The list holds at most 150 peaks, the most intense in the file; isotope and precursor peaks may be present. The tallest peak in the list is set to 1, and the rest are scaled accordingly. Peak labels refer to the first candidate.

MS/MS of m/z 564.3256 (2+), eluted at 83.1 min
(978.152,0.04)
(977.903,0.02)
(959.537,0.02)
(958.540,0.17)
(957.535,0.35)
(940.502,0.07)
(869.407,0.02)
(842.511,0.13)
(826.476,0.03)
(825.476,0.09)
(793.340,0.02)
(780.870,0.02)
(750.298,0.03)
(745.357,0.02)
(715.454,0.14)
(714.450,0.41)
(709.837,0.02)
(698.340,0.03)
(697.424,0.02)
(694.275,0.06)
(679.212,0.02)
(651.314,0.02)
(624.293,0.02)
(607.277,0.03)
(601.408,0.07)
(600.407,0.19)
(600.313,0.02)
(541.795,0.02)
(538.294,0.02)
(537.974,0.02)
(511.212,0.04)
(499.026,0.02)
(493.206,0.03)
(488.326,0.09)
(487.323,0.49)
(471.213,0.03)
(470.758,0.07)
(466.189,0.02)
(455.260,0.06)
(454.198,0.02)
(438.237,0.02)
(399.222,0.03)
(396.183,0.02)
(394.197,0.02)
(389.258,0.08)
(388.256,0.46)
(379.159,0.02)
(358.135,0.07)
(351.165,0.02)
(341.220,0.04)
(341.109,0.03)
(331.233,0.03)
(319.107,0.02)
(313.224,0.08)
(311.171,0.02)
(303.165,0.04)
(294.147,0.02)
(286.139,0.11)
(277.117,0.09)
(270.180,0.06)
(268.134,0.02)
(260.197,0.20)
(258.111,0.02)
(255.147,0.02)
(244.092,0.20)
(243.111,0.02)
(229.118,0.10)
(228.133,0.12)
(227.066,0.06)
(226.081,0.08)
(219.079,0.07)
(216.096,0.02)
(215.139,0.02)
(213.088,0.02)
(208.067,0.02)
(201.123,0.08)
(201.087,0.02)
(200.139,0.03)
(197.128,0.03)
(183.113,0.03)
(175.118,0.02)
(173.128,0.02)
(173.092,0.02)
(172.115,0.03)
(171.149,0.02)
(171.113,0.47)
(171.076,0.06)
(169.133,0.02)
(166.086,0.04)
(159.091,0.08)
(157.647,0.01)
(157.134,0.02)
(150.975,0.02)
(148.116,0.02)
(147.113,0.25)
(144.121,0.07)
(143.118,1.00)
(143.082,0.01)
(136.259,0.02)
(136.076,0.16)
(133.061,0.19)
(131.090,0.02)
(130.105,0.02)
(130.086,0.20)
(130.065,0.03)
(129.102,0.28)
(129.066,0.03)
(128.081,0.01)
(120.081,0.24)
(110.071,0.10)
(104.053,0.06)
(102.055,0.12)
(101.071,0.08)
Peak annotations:
* 147.113 = y1+ +K
* 260.197 = y2+ +I
* 331.233 = y3+ +A
* 388.256 = y4+ +G
* 487.323 = y5+ +V
* 600.407 = y6+ +I
* 714.450 = y7+ +N
* 842.511 = y8+ +Q
* 957.535 = y9+ +D
* 171.113 = b2+ +GL
* 286.139 = b3+ +D
* 129.102 = y1-H2O+
* 130.086 = y1-NH3+
* 313.224 = y3-H2O+
* 697.424 = y7-NH3+
* 825.476 = y8-NH3+
* 940.502 = y9-NH3+
* 470.758 = y9-NH3++
* 396.183 = b4-H2O+
* 511.212 = b5-NH3+
* 624.293 = b6-NH3+
* 143.118 = a2+
* 129.066 = int(GA)
* 200.139 = int(NI-CO)
* 201.123 = int(LD-CO)
* 216.096 = int(DQ-CO)
* 228.133 = int(NI)
* 229.118 = int(LD)
* 243.111 = int(QN)
* 244.092 = int(DQ)
* 270.180 = int(IVG)
* 341.220 = int(IVGA)
* 358.135 = int(DQN)
* 455.260 = int(QNIV)
* 101.071 = imm. Q
* 130.105 = y1-H2O+ 13C
* 131.090 = y1-NH3+ 13C
* 144.121 = a2+ 13C
* 148.116 = y1+ 13C
* 172.115 = b2+ 13C
* 389.258 = y4+ 13C
* 488.326 = y5+ 13C
* 601.408 = y6+ 13C
* 715.454 = y7+ 13C
* 826.476 = y8-NH3+ 13C
* 958.540 = y9+ 13C
* 959.537 = y9+ 13C2
ID: GLDQNIVGAIK
Reliability: firm, 99%
Also possible: none
Theoretical neutral mass: 1126.6346 Da; Share of listed intensity explained: 72%; Backbone bonds with an ion: 9 of 10; Protein match: BEN domain-containing protein 7 (BEND7, Q8N7W2); Protein positions: 344-354; Species: Homo sapiens; Observed mass: 1126.637 Da; Residues whose order the peaks leave open: G1-L2

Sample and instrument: The sample was taken from Homo sapiens. Peptides were generated by digestion with trypsin. The spectra were recorded with HCD fragmentation.